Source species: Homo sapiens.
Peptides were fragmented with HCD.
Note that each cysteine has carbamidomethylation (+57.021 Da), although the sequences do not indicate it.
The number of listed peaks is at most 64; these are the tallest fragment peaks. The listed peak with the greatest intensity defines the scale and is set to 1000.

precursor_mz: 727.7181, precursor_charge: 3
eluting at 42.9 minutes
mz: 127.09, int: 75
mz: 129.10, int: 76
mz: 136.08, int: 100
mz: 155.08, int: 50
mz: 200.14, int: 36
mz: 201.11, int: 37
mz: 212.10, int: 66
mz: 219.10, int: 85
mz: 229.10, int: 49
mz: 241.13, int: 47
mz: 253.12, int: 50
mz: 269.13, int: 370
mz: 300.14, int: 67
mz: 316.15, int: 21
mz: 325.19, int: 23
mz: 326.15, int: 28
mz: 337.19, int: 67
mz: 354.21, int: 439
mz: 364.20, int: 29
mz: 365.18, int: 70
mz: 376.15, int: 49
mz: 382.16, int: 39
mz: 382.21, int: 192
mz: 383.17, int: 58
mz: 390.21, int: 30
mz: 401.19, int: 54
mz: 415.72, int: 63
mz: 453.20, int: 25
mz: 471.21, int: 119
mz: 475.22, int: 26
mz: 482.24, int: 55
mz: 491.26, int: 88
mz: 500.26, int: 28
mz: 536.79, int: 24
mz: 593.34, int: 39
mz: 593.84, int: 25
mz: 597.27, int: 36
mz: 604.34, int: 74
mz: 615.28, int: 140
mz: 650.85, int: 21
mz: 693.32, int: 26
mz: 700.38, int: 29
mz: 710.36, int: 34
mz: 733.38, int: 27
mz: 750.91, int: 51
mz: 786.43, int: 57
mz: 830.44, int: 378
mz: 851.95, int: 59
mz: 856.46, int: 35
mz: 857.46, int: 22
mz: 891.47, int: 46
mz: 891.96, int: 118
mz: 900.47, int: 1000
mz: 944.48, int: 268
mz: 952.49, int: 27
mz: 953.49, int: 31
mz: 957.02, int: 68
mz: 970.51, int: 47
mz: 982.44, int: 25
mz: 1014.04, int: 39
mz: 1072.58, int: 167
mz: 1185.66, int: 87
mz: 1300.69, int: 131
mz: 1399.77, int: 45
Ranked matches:
  GPNLPMATVDIKNPEITTNR (0.99)
Theoretical neutral mass: 2180.1260 Da
Precursor mass error: +3.0 ppm
Matched intensity: 79%
Neutral mass: 2180.132 Da
Order taken from the database: G1-P2, T18-R20
Fragment annotation: 390.21: y3 | 491.26: y4 | 604.34: y5 | 733.38: y6 | 830.44: y7 | 415.72: y7(2+) | 944.48: y8 | 1072.58: y9 | 536.79: y9(2+) | 1185.66: y10 | 1300.69: y11 | 650.85: y11(2+) | 1399.77: y12 | 700.38: y12(2+) | 750.91: y13(2+) | 786.43: y14(2+) | 851.95: y15(2+) | 900.47: y16(2+) | 957.02: y17(2+) | 1014.04: y18(2+) | 155.08: b2 | 269.13: b3 | 382.21: b4 | 891.47: y16-H2O(2+) | 891.96: y16-NH3(2+) | 364.20: b4-H2O | 365.18: b4-NH3 | 127.09: a2 | 241.13: a3 | 354.21: a4 | 201.11: int(PM-CO) | 212.10: int(PN) | 229.10: int(PM) | 300.14: int(PMA) | 316.15: int(TVD) | 325.19: int(PNL) | 401.19: int(PMAT) | 615.28: int(PMATVD)